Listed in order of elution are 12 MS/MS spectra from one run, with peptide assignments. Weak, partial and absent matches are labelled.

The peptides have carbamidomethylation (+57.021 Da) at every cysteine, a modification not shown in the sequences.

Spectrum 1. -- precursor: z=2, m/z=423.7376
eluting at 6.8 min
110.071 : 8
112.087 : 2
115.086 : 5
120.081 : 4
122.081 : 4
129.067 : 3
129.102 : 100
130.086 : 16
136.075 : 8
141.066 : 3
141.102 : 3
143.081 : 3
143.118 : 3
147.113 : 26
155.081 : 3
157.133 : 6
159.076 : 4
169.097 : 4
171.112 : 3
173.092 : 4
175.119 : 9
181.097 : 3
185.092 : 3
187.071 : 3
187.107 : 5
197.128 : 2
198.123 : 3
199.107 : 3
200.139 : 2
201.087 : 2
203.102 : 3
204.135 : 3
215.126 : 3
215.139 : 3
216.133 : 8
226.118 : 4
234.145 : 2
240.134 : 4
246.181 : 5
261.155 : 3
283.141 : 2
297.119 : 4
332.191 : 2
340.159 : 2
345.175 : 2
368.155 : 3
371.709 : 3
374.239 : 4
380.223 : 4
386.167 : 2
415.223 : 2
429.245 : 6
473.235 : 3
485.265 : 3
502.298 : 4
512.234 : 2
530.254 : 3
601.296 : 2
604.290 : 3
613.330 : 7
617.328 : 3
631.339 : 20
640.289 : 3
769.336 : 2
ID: SKEQGAVK [99%]
Peak annotations: y1 at 147.113 | y2 at 246.181 | y4 at 374.239 | y5 at 502.298 | y6 at 631.339 | y7++ at 380.223 | b2 at 216.133 | b3 at 345.175 | b4 at 473.235 | b5 at 530.254 | b6 at 601.296 | y1-H2O at 129.102 | y1-NH3 at 130.086 | y5-NH3 at 485.265 | y6-H2O at 613.330 | y7-NH3++ at 371.709 | b2-H2O at 198.123 | b2-NH3 at 199.107 | parent-NH3++ at 415.223 | int EQGA at 386.167

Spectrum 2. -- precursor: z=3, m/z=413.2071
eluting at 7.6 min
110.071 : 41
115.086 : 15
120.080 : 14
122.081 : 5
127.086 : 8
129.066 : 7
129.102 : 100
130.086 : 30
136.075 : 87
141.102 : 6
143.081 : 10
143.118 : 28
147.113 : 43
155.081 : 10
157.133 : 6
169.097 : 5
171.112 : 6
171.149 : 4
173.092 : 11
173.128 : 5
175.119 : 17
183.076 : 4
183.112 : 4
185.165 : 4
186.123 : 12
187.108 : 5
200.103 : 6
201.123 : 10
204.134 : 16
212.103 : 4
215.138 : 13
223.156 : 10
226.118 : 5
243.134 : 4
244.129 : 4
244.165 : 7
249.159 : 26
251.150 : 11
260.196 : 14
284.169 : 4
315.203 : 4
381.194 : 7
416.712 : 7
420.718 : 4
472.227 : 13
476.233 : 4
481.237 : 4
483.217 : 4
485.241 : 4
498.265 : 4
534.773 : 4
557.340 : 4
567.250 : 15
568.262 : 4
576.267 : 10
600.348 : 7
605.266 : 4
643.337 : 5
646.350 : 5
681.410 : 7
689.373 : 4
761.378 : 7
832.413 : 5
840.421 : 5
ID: YIEAGKDQQ[Deamidated]GK [60%]; alternatively YIEAGKDQ[Deamidated]QGK [35%]
Peak annotations, taking the likeliest candidate: y1 at 147.113 | y2 at 204.134 | y5 at 576.267 | y7 at 761.378 | y7++ at 381.194 | y8 at 832.413 | y8++ at 416.712 | y9++ at 481.237 | y1-H2O at 129.102 | y1-NH3 at 130.086 | y2-H2O at 186.123 | y2-NH3 at 187.108 | y9-H2O++ at 472.227 | a2 at 249.159 | imm. Y at 136.075

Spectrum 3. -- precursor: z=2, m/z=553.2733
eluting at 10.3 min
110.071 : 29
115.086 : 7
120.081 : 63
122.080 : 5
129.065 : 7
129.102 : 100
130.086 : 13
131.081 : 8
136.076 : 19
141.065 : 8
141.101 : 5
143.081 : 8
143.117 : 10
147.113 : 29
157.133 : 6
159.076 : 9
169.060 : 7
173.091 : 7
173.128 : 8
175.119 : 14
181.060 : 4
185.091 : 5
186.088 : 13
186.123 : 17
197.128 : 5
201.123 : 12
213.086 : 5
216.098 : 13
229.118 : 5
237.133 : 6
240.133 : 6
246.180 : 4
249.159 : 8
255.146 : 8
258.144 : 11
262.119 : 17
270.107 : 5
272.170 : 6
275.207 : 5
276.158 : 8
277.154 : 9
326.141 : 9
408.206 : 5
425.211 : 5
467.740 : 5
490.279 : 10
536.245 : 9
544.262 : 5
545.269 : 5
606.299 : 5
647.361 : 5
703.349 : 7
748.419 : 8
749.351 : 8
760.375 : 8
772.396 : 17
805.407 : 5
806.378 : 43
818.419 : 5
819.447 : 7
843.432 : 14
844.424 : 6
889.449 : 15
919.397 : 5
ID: GGGKGGSDFAPR [99%]
Peak annotations: y1 at 175.119 | y2 at 272.170 | y4 at 490.279 | y7 at 749.351 | y8 at 806.378 | y9++ at 467.740 | y2-NH3 at 255.146 | parent-H2O++ at 544.262 | imm. F at 120.081

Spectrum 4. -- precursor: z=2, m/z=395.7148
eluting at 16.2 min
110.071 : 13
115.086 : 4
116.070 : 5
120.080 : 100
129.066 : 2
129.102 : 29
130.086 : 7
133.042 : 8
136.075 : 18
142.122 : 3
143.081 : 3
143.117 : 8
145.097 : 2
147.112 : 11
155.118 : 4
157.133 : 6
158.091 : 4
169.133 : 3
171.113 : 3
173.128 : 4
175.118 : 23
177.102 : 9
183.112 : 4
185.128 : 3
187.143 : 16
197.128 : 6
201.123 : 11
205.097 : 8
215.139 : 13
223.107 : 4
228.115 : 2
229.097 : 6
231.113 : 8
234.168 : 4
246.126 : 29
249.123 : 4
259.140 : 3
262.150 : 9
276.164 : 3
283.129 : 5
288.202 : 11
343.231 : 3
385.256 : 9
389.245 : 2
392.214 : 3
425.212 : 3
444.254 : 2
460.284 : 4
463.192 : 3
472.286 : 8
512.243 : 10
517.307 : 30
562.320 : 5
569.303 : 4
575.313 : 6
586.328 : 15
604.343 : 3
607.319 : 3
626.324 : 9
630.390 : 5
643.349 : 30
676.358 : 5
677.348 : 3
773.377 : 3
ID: CLGAITR [98%]
Peak annotations: y1 at 175.118 | y2 at 276.164 | y3 at 389.245 | y4 at 460.284 | y5 at 517.307 | y6 at 630.390 | y1-NH3 at 158.091 | y2-NH3 at 259.140 | a1 at 133.042 | a2 at 246.126

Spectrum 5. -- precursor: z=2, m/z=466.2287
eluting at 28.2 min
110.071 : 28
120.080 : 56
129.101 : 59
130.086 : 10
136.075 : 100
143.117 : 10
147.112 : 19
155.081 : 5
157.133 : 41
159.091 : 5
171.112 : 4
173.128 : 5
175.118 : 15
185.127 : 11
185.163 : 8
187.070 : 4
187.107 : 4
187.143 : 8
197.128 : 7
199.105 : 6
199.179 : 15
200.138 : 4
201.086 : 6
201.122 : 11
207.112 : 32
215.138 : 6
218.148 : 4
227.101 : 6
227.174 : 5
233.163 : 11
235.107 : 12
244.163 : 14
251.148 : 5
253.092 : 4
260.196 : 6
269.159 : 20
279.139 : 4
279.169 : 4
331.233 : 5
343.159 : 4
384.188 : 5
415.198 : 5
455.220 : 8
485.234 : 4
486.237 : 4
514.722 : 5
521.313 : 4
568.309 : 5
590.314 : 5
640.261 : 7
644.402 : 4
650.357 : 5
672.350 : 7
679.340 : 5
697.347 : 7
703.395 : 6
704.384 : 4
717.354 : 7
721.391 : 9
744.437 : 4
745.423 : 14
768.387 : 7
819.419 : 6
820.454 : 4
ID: YAEIADHL [95%]
Peak annotations: y2 at 269.159 | y3 at 384.188 | y4 at 455.220 | y5 at 568.309 | y6 at 697.347 | y7 at 768.387 | b2 at 235.107 | y2-H2O at 251.148 | y6-H2O at 679.340 | a2 at 207.112 | imm. H at 110.071 | imm. Y at 136.075

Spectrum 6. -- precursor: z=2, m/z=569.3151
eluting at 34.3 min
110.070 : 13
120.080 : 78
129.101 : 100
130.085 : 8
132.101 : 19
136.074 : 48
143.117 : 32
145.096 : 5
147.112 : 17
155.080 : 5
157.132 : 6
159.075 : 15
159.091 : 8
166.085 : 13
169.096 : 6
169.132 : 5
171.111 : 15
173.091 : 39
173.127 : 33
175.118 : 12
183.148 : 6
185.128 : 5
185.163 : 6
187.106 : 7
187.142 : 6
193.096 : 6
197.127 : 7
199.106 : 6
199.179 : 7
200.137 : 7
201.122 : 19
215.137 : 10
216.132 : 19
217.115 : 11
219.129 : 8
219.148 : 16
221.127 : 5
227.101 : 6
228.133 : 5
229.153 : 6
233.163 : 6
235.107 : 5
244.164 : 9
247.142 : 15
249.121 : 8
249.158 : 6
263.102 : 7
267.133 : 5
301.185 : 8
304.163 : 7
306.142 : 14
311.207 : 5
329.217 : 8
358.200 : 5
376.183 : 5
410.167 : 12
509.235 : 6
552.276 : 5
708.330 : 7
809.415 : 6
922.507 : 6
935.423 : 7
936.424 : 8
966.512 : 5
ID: SKIFDFVKPG [40%]
Peak annotations: y2 at 173.091 | y3 at 301.185 | y7 at 809.415 | y8 at 922.507 | b2 at 216.132 | b3 at 329.217 | y2-H2O at 155.080 | b2-NH3 at 199.106 | b3-H2O at 311.207 | int IFD at 376.183 | int FDF at 410.167 | int FDFV at 509.235 | imm. F at 120.080

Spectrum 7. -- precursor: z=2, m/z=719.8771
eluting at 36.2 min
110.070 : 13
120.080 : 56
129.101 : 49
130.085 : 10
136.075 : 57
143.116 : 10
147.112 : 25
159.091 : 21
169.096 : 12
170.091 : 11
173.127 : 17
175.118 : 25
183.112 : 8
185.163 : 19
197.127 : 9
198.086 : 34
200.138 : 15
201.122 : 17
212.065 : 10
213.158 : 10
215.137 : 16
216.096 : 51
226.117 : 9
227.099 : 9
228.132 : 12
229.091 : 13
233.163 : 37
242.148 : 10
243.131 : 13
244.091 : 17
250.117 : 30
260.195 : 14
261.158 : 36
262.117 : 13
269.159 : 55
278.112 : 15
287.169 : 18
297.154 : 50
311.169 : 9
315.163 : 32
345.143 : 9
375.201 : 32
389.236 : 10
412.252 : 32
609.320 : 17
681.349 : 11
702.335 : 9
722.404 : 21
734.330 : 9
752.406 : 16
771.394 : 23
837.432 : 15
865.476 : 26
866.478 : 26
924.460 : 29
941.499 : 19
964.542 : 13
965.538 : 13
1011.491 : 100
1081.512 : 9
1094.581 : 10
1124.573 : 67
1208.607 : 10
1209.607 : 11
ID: GGTVISSDLGYELK [99%]
Peak annotations: y1 at 147.112 | y2 at 260.195 | y3 at 389.236 | y5 at 609.320 | y6 at 722.404 | y7 at 837.432 | y8 at 924.460 | y9 at 1011.491 | y10 at 1124.573 | b3 at 216.096 | b4 at 315.163 | y1-H2O at 129.101 | y1-NH3 at 130.085 | b3-H2O at 198.086 | b4-H2O at 297.154 | a4 at 287.169 | imm. Y at 136.075

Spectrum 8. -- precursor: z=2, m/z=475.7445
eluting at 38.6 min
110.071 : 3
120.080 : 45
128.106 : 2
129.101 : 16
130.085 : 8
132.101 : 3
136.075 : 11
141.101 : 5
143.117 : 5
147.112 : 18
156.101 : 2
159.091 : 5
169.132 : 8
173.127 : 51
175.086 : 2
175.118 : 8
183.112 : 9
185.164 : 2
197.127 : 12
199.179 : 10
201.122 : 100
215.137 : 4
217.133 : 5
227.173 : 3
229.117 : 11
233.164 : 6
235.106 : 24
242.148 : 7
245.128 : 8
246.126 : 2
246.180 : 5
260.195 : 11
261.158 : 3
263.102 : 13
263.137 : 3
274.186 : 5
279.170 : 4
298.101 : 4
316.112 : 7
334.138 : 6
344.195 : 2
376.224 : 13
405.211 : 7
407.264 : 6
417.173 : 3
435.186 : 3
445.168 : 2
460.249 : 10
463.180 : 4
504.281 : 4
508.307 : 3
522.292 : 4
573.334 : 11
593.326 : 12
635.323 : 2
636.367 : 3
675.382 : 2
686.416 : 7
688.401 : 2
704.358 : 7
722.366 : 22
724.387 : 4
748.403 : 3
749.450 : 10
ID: DLEADFLK [99%]
Peak annotations: y1 at 147.112 | y2 at 260.195 | y3 at 407.264 | y4 at 522.292 | y5 at 593.326 | y6 at 722.366 | b2 at 229.117 | y1-H2O at 129.101 | y1-NH3 at 130.085 | y4-H2O at 504.281 | y6-H2O at 704.358 | a2 at 201.122 | int FL-CO at 233.164 | int DF-CO at 235.106 | int FL at 261.158 | int DF at 263.102 | int EAD-H2O at 298.101 | int EAD at 316.112 | int ADF at 334.138 | int EADF at 463.180 | imm. F at 120.080

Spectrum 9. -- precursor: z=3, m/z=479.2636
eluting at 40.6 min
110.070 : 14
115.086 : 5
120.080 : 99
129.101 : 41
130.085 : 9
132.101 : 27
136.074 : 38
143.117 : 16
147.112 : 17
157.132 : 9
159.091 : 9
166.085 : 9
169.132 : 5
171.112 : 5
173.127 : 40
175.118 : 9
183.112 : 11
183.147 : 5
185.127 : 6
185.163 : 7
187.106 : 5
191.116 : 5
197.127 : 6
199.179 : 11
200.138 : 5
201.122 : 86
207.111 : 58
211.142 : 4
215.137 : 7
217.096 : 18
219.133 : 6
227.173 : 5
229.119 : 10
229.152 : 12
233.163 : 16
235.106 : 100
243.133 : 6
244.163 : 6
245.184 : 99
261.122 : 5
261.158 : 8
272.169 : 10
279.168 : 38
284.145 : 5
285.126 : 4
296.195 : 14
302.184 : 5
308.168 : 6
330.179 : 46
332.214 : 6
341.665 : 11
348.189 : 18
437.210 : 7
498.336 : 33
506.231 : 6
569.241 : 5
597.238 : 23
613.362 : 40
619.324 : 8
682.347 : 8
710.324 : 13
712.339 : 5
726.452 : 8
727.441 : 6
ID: VAHECILDIRPL [99%]
Peak annotations: y1 at 132.101 | y2 at 229.152 | y4 at 498.336 | y5 at 613.362 | y6 at 726.452 | b2 at 171.112 | b3 at 308.168 | b4 at 437.210 | b5 at 597.238 | b6 at 710.324 | y2-H2O at 211.142 | a2 at 143.117 | imm. H at 110.070

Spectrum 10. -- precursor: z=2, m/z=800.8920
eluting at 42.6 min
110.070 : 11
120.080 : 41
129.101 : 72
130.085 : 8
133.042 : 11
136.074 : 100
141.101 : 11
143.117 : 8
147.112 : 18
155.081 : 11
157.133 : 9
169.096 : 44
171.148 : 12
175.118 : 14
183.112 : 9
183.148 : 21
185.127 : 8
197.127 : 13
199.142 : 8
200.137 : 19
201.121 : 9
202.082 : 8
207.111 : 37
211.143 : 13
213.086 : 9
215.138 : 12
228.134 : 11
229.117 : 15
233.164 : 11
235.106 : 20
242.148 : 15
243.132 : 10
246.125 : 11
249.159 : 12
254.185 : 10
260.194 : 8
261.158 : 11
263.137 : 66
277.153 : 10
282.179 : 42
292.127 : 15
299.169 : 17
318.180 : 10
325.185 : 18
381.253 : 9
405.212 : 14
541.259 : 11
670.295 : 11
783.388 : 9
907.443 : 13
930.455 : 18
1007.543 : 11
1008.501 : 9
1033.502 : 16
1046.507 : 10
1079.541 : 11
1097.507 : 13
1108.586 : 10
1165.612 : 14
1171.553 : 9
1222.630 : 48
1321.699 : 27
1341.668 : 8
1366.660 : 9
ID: unassigned

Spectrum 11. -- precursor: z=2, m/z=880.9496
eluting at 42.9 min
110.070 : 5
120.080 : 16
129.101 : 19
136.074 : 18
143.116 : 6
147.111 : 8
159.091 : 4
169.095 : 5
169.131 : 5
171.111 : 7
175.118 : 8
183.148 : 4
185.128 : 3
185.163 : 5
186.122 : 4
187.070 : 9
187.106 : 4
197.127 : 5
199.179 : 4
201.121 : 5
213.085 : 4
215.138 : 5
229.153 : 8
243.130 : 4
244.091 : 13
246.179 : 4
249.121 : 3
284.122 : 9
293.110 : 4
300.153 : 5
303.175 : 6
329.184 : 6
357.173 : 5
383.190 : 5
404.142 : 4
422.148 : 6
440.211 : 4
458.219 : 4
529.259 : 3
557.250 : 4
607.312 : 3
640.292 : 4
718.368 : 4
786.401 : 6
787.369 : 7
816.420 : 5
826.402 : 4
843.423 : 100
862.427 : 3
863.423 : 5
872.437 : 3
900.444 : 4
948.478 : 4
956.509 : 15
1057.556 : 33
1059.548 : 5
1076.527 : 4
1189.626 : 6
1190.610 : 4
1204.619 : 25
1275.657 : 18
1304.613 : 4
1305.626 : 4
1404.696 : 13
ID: GEGLEAFTIPGSVAEQR [99%]
Peak annotations: y1 at 175.118 | y2 at 303.175 | y8 at 843.423 | y9 at 956.509 | y10 at 1057.556 | y11 at 1204.619 | y12 at 1275.657 | y13 at 1404.696 | b2 at 187.070 | b3 at 244.091 | b4 at 357.173 | b6 at 557.250 | y8-NH3 at 826.402 | b9-H2O at 900.444 | a6 at 529.259 | int GL-CO at 143.116 | int SV-H2O at 169.095 | int GL at 171.111 | int SV at 187.106 | int TI-H2O at 197.127 | int TI at 215.138 | int LE at 243.130 | int FT at 249.121 | int EGL at 300.153 | imm. F at 120.080

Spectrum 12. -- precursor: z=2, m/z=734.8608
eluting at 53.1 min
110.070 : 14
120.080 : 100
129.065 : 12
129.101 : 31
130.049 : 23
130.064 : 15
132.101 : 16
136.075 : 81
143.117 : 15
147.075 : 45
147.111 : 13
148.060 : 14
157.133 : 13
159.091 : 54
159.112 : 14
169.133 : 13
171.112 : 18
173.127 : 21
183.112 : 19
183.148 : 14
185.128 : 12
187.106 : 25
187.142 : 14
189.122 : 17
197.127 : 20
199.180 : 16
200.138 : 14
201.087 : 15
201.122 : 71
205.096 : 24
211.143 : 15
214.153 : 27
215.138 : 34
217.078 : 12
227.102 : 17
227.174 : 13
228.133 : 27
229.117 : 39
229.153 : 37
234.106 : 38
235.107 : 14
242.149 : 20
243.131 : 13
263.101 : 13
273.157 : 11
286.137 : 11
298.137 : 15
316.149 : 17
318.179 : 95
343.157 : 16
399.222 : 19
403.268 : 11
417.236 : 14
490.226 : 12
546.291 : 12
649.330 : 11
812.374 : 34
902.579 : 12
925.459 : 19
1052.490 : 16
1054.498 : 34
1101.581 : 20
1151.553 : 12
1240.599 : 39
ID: EVSVEIPFEVVAE with a sodium ion in place of a proton (+21.982 Da) (unlocalised) [85%]; alternatively VESVEIPFEVVAE plus a sodium ion in place of a proton (+21.982 Da), site not determined [5%]
Peak annotations, taking the likeliest candidate: y1 at 148.060 | y4 at 417.236 | y7 at 812.374 | y8 at 925.459 | y9 at 1054.498 | y11 at 1240.599 | b2 at 229.117 | b3 at 316.149 | b9 at 1052.490 | b10 at 1151.553 | y1-H2O at 130.049 | y2-H2O at 201.087 | y4-H2O at 399.222 | b3-H2O at 298.137 | a2 at 201.122 | imm. F at 120.080

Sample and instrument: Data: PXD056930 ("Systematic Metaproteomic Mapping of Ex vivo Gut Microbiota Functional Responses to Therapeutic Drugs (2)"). Sample details: organism: human gut metagenome; material: feces (ex vivo cultured gut microbiota). The proteins underwent trypsin digestion. Spectra were recorded on Orbitrap Exploris 480 using HCD fragmentation.